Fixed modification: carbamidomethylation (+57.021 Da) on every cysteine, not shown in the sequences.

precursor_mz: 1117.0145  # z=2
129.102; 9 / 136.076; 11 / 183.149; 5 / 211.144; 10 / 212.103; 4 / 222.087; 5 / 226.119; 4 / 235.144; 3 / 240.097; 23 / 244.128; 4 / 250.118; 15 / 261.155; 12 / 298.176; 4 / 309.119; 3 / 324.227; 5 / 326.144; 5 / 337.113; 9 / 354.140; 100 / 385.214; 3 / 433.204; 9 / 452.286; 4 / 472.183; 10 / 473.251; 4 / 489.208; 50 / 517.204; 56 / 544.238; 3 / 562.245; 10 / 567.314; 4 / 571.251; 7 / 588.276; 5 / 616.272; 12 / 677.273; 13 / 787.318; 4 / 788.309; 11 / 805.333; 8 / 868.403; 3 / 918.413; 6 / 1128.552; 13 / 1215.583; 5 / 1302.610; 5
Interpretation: (pyro)-QQNYVSDISSPLIQDEGDNK
Estimated confidence: 0.99
Molecular formula: C94H145N25O38 | Theoretical neutral mass: 2232.0182 Da | Mass error: -1.7 ppm | Explained intensity: 89% | Backbone bonds with an ion: 13 of 19 | Order not shown by the fragments: Q1-Q2, S6-I8, P11-L12, G17-D18, N19-K20
What each peak is: 129.102 y1-H2O; 136.076 Imm-Y; 183.149 PL-CO internal; 211.144 PL internal; 212.103 a2; 222.087 b2-H2O; 240.097 b2; 244.128 y2-NH3; 261.155 y2; 298.176 SPL internal; 324.227 PLI internal; 326.144 a3; 337.113 b3-NH3; 354.140 b3; 433.204 y4; 452.286 PLIQ internal; 489.208 a4; 517.204 b4; 544.238 y5-H2O; 562.245 y5; 567.314 PLIQD internal; 588.276 a5; 616.272 b5; 677.273 y6; 787.318 y7-H2O; 788.309 y7-NH3; 805.333 y7; 918.413 y8; 1128.552 y10; 1215.583 y11; 1302.610 y12

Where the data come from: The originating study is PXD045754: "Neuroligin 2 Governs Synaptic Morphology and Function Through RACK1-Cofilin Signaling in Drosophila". The sample was obtained from Drosophila melanogaster. Experimental condition: extract: affinity pull-down. The digesting enzyme was trypsin. These are HCD spectra acquired on Q Exactive.